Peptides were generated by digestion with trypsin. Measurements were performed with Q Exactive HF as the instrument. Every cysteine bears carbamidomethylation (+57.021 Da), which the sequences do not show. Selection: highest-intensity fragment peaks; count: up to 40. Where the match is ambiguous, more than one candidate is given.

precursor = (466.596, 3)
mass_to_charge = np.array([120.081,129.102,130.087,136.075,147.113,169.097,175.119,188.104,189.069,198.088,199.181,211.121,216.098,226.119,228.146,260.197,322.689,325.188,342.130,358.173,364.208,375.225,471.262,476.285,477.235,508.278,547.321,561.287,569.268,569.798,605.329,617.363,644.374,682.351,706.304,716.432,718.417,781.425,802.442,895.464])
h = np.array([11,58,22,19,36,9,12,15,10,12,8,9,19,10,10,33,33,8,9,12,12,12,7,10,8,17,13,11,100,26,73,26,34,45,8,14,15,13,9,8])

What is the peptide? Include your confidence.
ARPEDIVNKDLK 0.99

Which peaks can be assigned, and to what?
  129.10 y1-H2O
  130.09 y1-NH3
  147.11 y1
  211.12 b2-NH3
  228.15 b2
  260.20 y2
  342.13 internal-PED
  358.17 internal-NKD
  375.23 y3
  561.29 b10-NH3^2+
  569.27 b5
  569.80 b10^2+
  617.36 y5
  682.35 b6
  716.43 y6
  781.43 b7
  895.46 b8

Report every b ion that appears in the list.
b2, b5, b6, b7, b8 and b10.

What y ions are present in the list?
y1, y2, y3, y5 and y6.